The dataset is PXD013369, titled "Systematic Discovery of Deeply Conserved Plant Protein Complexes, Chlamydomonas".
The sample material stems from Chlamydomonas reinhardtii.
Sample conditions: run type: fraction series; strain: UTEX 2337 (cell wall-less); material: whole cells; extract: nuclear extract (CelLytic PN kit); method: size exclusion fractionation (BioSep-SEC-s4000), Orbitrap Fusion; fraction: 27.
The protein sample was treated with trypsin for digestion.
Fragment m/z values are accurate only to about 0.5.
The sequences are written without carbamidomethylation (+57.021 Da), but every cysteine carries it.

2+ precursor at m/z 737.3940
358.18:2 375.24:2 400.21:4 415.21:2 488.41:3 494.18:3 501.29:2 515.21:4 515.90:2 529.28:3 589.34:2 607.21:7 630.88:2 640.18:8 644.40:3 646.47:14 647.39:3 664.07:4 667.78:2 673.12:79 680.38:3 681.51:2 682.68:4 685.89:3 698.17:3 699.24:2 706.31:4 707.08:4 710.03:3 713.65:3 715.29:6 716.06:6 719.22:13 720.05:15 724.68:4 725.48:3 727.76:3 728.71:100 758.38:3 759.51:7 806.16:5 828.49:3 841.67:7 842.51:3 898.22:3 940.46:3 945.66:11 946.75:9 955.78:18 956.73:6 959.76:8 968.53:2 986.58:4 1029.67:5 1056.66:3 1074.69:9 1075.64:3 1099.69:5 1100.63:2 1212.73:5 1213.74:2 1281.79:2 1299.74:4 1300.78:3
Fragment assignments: 375.24: y3 +LSR, 488.41: y4 +I, 646.47: y6 +GT, 759.51: y7 +L, 945.66: y8 +W, 1074.69: y9 +E, 644.40: y11++ +GR, 673.12: y12++ +G, 400.21: b4, 529.28: b5 +E, 715.29: b6 +W, 828.49: b7 +L, 986.58: b9 +GT, 1099.69: b10 +I, 1299.74: b12 +LS, 1056.66: y9-H2O, 968.53: b9-H2O, 1281.79: b12-H2O, 501.29: a5, 728.71: precursor-H2O++, 647.39: y6 isotope, 1075.64: y9 isotope, 1100.63: b10 isotope, 1300.78: b12 isotope
Rank 1: EGGREWLGTILSR
Estimated probability: 99%
Chemical formula: C64H104N20O20; Calculated mass: 1472.7736 Da; Precursor error: -0.1 ppm; Share of listed intensity explained: 59%; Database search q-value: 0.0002; Protein match: acetyl-CoA carboxytransferase (CHLRE_12g519100v5, A8J646); Location: 47-59; Measured neutral mass: 1472.773 Da